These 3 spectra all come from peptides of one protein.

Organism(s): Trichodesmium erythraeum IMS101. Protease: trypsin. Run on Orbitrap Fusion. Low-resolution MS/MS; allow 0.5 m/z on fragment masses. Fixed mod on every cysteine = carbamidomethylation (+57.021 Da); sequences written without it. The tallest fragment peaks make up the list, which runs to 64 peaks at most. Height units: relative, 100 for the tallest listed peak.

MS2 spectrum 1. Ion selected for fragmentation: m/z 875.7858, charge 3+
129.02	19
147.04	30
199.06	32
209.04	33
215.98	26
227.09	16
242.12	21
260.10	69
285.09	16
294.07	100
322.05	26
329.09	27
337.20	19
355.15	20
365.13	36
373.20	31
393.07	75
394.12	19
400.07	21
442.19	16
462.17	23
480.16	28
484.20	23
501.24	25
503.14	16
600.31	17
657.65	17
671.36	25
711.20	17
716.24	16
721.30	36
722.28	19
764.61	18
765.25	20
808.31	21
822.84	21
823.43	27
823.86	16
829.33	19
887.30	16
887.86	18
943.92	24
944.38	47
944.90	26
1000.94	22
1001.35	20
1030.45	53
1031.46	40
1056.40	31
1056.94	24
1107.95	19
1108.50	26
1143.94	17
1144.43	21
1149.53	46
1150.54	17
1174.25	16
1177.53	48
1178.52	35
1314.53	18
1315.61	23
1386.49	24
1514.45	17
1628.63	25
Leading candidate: EPLASQLLEDTNHFTEEAVQILK (high)
Marked peaks:
* 129.02 = y(1)-H2O+
* 147.04 = y(1)+
* 199.06 = a(2)+
* 209.04 = b(2)-H2O+
* 227.09 = b(2)+
* 242.12 = y(2)-H2O+
* 260.10 = y(2)+
* 322.05 = b(3)-H2O+
* 355.15 = y(3)-H2O+
* 373.20 = y(3)+
* 393.07 = b(4)-H2O+
* 394.12 = b(4)-H2O+ isotope
* 480.16 = b(5)-H2O+
* 484.20 = y(4)-NH3+
* 501.24 = y(4)+
* 600.31 = y(5)+
* 657.65 = y(11)++
* 671.36 = y(6)+
* 716.24 = b(13)-NH3++ or b(13)-H2O++
* 721.30 = b(7)-H2O+
* 765.25 = y(13)++
* 822.84 = y(14)++
* 887.86 = y(15)++
* 944.38 = y(16)++
* 1000.94 = y(17)++
* 1030.45 = y(9)+
* 1031.46 = y(9)+ isotope
* 1108.50 = y(19)++
* 1143.94 = y(20)++
* 1177.53 = y(10)+
* 1178.52 = y(10)+ isotope
* 1314.53 = y(11)+

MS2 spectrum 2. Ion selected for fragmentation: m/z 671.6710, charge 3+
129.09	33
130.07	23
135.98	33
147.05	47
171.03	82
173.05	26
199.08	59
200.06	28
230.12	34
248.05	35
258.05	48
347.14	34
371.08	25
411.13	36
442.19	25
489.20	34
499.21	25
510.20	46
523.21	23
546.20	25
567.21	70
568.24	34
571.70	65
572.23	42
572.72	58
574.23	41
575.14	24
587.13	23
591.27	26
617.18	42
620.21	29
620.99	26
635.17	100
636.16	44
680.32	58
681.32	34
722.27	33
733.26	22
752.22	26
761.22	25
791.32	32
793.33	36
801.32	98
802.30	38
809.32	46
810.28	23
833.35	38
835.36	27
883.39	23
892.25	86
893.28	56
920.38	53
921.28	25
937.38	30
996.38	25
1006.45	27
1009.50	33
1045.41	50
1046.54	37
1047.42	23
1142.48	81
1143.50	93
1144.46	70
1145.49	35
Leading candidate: KEETFPCLAQEIGYVTK (high)
Marked peaks:
* 135.98 = immonium Y
* 147.05 = y(1)+
* 230.12 = a(2)+
* 248.05 = y(2)+
* 258.05 = b(2)+
* 347.14 = y(3)+
* 510.20 = y(4)+
* 567.21 = y(5)+
* 568.24 = y(5)+ isotope
* 617.18 = b(5)-H2O+
* 635.17 = b(5)+
* 636.16 = b(5)+ isotope
* 680.32 = y(6)+
* 752.22 = b(13)++
* 809.32 = y(7)+
* 810.28 = y(7)+ isotope
* 883.39 = b(15)++
* 892.25 = b(7)+
* 893.28 = b(7)+ isotope
* 937.38 = y(8)+

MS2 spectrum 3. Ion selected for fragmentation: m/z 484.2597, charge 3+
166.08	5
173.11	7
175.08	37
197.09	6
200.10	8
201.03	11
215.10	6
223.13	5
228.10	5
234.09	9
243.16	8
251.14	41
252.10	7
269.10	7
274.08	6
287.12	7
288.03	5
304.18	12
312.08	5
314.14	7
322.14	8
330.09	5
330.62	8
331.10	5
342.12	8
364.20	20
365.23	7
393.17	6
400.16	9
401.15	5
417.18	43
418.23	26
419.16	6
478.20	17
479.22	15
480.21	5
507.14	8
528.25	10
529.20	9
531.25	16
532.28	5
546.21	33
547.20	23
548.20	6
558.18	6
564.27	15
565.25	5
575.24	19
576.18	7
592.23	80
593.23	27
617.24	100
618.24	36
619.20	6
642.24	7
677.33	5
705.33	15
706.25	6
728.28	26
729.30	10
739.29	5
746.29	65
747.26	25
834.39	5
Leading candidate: LHINNLEAELER (high)
Marked peaks:
* 175.08 = y(1)+
* 223.13 = a(2)+
* 251.14 = b(2)+
* 304.18 = y(2)+
* 364.20 = b(3)+
* 365.23 = b(3)+ isotope
* 400.16 = y(3)-NH3+
* 417.18 = y(3)+
* 478.20 = b(4)+
* 528.25 = y(4)-H2O+
* 546.21 = y(4)+
* 564.27 = a(5)+
* 575.24 = b(5)-NH3+
* 576.18 = b(5)-NH3+ isotope
* 592.23 = b(5)+
* 593.23 = b(5)+ isotope
* 617.24 = y(5)+
* 618.24 = y(5)+ isotope
* 705.33 = b(6)+
* 706.25 = b(6)+ isotope
* 728.28 = y(6)-H2O+
* 729.30 = y(6)-H2O+ isotope
* 746.29 = y(6)+
* 747.26 = y(6)+ isotope
* 834.39 = b(7)+

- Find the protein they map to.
  Sulfite reductase [ferredoxin] (Tery_3544, Q10YP3).

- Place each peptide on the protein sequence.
  EPLASQLLEDTNHFTEEAVQILK (30-52), KEETFPCLAQEIGYVTK (280-296), LHINNLEAELER (541-552).

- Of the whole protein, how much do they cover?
  Sequence coverage: 52/902 residues, 6%.